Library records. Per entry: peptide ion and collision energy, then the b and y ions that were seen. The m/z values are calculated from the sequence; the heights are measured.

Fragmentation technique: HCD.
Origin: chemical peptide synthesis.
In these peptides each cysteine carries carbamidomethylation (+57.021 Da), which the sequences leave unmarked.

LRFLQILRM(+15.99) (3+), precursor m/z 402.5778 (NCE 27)
166.053	3	y1
209.134	1	b3++
218.123	5	y3++
265.676	3	b4++
270.192	24	b2
274.665	3	y4++
322.154	24	y2
329.705	13	b5++
417.261	44	b3
435.238	100	y3
520.840	3	b8++
530.345	74	b4
546.821	6	y8++
548.323	86	y4
658.404	65	b5
676.381	11	y5
771.488	6	b6

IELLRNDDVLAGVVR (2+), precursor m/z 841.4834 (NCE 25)
175.119	29	y1
243.134	8	b2
274.187	4	y2
356.218	9	b3
430.277	7	y4
501.314	7	y5
591.330	3	b10++
614.398	5	y6
625.403	8	b5
655.359	9	b12++
704.893	4	b13++
713.467	91	y7
720.420	100	y13++
828.494	46	y8
854.473	42	b7
943.521	3	y9
969.500	84	b8
1057.564	13	y10
1068.568	6	b9
1181.652	4	b10
1252.690	5	b11
1309.711	8	b12
1408.779	4	b13
1507.848	12	b14

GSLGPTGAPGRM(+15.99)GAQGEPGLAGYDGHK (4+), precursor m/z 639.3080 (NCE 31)
145.061	5	b2
147.113	14	y1
258.145	10	b3
315.166	28	b4
338.656	6	y6++
341.193	18	y3
374.175	24	y7++
456.220	12	y4
507.754	100	y10++
513.267	13	b6
578.282	5	b13++
600.786	9	y12++
606.285	7	y18+++
619.283	13	y5
638.636	28	y19+++
641.325	12	b8
662.315	7	y20+++
676.305	65	y6
747.342	93	y7
747.355	93	y23+++
766.362	10	y24+++
770.862	15	b17++
847.899	12	b19++
860.426	15	y8
917.448	21	y9
957.450	30	y19++
1014.500	54	y10
1021.479	11	y21++

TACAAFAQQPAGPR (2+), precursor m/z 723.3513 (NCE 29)
173.092	12	b2
175.119	6	y1
272.172	6	y2
329.193	14	y3
333.123	29	b3
404.160	16	b4
475.197	17	b5
497.283	69	y5
622.265	12	b6
625.342	37	y6
637.309	15	y12++
693.302	8	b7
753.400	55	y7
824.437	95	y8
949.420	5	b9
971.506	100	y9
1042.543	58	y10
1113.580	38	y11
1273.611	8	y12